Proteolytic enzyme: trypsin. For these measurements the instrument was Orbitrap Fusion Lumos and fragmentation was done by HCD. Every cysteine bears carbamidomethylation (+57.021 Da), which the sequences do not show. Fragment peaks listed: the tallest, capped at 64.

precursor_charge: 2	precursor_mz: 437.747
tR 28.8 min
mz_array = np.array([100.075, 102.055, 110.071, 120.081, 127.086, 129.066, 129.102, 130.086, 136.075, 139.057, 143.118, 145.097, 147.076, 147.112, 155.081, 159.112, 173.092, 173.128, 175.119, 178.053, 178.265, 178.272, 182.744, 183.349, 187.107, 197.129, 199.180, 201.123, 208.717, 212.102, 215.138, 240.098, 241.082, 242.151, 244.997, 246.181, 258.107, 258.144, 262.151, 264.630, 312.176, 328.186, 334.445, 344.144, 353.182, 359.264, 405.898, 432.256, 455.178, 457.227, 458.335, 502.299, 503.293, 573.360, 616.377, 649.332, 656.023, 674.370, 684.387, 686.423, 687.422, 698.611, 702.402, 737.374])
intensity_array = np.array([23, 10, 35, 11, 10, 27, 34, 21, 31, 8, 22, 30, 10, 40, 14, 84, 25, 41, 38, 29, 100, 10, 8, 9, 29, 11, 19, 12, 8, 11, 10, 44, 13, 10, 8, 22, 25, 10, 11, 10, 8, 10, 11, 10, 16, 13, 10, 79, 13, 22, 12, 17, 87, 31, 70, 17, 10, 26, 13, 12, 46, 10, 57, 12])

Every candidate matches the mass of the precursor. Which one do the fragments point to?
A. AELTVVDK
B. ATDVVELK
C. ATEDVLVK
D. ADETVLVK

Answer: C

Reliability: confident
What each peak is: 147.112 -> y1+; 246.181 -> y2+; 359.264 -> y3+; 458.335 -> y4+; 573.360 -> y5+; 702.402 -> y6+; 173.092 -> b2+; 129.102 -> y1-H2O+; 130.086 -> y1-NH3+; 684.387 -> y6-H2O+; 155.081 -> b2-H2O+; 145.097 -> a2+; 102.055 -> imm(E)